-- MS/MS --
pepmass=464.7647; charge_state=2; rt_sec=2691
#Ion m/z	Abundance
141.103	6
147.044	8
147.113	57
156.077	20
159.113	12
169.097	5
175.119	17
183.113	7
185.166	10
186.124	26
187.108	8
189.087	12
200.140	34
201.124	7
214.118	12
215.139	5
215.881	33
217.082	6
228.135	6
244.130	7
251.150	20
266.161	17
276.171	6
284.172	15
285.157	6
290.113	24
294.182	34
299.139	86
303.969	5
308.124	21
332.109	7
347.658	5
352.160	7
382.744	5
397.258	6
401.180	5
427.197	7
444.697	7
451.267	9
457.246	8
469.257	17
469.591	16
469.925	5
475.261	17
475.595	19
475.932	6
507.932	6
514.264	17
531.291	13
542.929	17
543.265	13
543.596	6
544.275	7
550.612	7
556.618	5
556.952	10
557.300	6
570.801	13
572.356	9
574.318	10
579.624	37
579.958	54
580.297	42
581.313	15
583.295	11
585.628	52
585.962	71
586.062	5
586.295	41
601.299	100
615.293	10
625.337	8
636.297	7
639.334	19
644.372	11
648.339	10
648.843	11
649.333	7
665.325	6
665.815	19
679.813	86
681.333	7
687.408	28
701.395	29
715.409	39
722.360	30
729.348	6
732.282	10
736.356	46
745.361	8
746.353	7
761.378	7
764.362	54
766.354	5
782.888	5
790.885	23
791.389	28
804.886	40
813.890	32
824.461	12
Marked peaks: y1 = 175.12, a2 = 186.12, b2 = 214.12, b3 = 285.16, y4-NH3 = 457.25, y5-NH3 = 514.26, y5 = 531.29, y6 = 644.37, y7 = 715.41
Best candidate: NVALGDAIR
ID confidence: 0.90
Other contenders: none
Formula: C39H69N13O13
Theoretical neutral mass: 927.5138 Da
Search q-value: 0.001
Protein match: Importin 4 (IPO4, A0A3Q1N3C7)
Protein's organism: Bos taurus
Order not fixed by the main ion series: N1-V2, G5-I8

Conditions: In terms of species, the sample is from Bos taurus. Conditions of this sample: material: testes parenchyma. Protein digestion was performed with trypsin. For these measurements the instrument was Q Exactive and fragmentation was done by HCD.